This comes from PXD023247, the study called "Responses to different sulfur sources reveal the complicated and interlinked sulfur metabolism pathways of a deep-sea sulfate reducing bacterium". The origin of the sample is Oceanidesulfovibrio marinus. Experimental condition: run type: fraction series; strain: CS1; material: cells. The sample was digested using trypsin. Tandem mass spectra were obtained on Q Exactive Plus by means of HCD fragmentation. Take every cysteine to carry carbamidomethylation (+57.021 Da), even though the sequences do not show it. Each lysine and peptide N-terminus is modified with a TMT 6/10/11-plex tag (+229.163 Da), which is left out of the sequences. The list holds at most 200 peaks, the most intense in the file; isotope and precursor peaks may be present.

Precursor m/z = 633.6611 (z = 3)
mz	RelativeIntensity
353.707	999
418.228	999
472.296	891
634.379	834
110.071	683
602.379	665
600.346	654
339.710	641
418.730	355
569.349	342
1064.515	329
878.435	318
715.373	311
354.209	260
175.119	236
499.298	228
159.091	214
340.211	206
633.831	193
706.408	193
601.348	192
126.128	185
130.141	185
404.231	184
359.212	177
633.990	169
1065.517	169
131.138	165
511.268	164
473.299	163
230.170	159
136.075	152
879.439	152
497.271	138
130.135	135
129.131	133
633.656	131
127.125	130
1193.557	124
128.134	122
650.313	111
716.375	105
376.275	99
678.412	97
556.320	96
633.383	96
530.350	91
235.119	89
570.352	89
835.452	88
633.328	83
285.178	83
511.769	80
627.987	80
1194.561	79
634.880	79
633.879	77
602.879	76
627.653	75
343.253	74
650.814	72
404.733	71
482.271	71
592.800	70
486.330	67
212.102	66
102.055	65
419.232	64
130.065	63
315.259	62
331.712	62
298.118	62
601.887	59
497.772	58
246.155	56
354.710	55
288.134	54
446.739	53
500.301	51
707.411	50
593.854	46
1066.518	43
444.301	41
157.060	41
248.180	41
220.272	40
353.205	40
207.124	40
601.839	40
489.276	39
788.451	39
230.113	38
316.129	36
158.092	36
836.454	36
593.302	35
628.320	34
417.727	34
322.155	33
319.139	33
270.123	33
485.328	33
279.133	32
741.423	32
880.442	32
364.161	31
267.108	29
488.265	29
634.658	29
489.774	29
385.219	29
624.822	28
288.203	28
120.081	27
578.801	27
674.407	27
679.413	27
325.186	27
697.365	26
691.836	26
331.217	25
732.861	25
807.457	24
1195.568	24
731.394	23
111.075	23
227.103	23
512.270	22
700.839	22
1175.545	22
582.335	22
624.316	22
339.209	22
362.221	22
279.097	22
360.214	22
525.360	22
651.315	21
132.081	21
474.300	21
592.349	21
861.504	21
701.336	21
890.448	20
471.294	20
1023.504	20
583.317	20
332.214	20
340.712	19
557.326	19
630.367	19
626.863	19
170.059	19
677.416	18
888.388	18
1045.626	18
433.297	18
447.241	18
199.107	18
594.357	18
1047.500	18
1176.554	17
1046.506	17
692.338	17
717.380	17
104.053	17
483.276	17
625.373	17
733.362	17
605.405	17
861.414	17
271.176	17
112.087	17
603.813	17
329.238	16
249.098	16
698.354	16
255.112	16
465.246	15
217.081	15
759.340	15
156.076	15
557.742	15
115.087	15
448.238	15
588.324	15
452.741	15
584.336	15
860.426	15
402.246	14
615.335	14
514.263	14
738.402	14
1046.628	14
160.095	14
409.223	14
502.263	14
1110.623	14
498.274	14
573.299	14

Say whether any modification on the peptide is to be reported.
The answer is no.

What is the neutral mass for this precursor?
By the relation M = (m/z − 1.00728) × 3, M is 1897.961 Da.

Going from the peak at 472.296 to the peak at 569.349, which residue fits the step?
gap=97.053; residue=proline (P); residue mass=97.053

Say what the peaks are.
353.71 b4++ | 418.23 b5++ | 472.30 b2+ | 110.07 imm H | 600.35 y5+ | 418.73 b5++ isotope | 569.35 b3+ | 1064.52 y8+ | 878.44 y7+ | 715.37 y6+ | 354.21 b4++ isotope | 175.12 y1+ | 499.30 y4+ | 159.09 imm W | 706.41 b4+ | 601.35 y5+ isotope | 126.13 tag reporter | 130.14 tag reporter | 359.21 b1+ | 633.99 prec+++ isotope | 1065.52 y8+ isotope | 131.14 tag reporter | 511.27 b6++ | 473.30 b2+ isotope | 230.17 intact tag | 136.08 imm Y | 879.44 y7+ isotope | 130.14 tag reporter | 129.13 tag reporter | 633.66 prec+++ | 127.13 tag reporter | 1193.56 y9+ | 128.13 tag reporter | 650.31 b8++ | 716.38 y6+ isotope | 678.41 a4+ | 235.12 int. PH | 570.35 b3+ isotope | 835.45 b5+ | 511.77 b6++ isotope | 627.99 prec-H2O+++ isotope | 1194.56 y9+ isotope | 627.65 prec-H2O+++ | 650.81 b8++ isotope | 482.27 y4-NH3+ | 592.80 b7++ | 212.10 int. PN | 102.06 imm E | 419.23 b5++ 2nd isotope | 298.12 int. EW-H2O | 354.71 b4++ 2nd isotope | 288.13 int. EW-CO | 500.30 y4+ isotope | 707.41 b4+ isotope | 1066.52 y8+ 2nd isotope | 444.30 a2+ | 207.12 int. PH-CO | 316.13 int. EW | 158.09 y1-NH3+ | 836.45 b5+ isotope | 593.30 b7++ isotope | 628.32 prec-H2O+++ 2nd isotope | 880.44 y7+ 2nd isotope | 364.16 int. PHE | 267.11 int. HE | 385.22 y3-NH3+ | 288.20 y2+ | 679.41 a4+ isotope | 325.19 int. PNI | 697.37 y6-H2O+ | 691.84 b9-H2O++ | 331.22 a1+ | 807.46 a5+ | 1195.57 y9+ 2nd isotope | 111.08 imm H isotope | 512.27 b6++ 2nd isotope | 700.84 b9++ | 1175.55 y9-H2O+ | 582.34 y5-H2O+ | 279.10 int. YD | 360.21 b1+ isotope | 651.32 b8++ 2nd isotope | 474.30 b2+ 2nd isotope | 701.34 b9++ isotope | 583.32 y5-NH3+ | 199.11 int. TP | 1047.50 y8-H2O+ isotope | 1176.55 y9-H2O+ isotope | 1046.51 y8-H2O+ | 692.34 b9-H2O++ isotope | 717.38 y6+ 2nd isotope | 483.28 y4-NH3+ isotope | 861.41 y7-NH3+ | 271.18 y2-NH3+ | 112.09 imm R-NH3 | 249.10 int. HE-H2O | 217.08 int. DT | 860.43 y7-H2O+ | 402.25 y3+ | 160.10 imm W isotope | 409.22 b5-H2O++ | 502.26 b6-H2O++

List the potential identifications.
ELPHEWYDTPNIR 99%

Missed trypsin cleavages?
None present.